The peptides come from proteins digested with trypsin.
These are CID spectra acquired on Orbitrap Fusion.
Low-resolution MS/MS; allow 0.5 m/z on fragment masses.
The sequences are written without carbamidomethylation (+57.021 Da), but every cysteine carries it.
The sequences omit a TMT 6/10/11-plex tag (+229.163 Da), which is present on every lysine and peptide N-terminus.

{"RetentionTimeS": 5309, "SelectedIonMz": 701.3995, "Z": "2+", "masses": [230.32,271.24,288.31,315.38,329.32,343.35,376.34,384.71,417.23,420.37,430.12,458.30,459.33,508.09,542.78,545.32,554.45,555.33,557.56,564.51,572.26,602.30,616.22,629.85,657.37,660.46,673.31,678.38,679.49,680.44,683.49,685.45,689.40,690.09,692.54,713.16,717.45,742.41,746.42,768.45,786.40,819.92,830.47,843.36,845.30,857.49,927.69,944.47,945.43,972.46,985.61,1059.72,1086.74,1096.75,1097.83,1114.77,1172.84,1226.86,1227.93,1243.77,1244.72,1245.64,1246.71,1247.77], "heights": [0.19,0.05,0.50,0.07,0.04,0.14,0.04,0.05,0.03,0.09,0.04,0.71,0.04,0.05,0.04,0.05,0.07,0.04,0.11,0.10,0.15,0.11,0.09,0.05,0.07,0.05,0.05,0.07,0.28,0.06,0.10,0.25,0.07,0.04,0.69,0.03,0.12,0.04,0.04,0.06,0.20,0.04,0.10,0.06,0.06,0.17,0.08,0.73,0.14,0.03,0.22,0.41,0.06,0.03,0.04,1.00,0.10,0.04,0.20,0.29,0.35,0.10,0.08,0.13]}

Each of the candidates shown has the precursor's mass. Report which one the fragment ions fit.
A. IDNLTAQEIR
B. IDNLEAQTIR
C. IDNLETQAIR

A, that is, IDNLTAQEIR. Matches among the b and y ions: 17 for A, 11 for B and 11 for C.

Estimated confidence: 0.99
Assignments: y2-NH3 (271.24) | y2 (288.31) | a1 (315.38) | b1 (343.35) | y3 (417.23) | b2 (458.30) | b2 isotope (459.33) | y4 (545.32) | b3-H2O (554.45) | b3 (572.26) | y5 (616.22) | a4 (657.37) | b4 (685.45) | prec-H2O(2+) (692.54) | y6 (717.45) | b5-H2O (768.45) | b5 (786.40) | y7 (830.47) | b6 (857.49) | y8-NH3 (927.69) | y8 (944.47) | y8 isotope (945.43) | b7 (985.61) | y9 (1059.72) | a8 (1086.74) | b8-H2O (1096.75) | b8 (1114.77) | b9 (1227.93)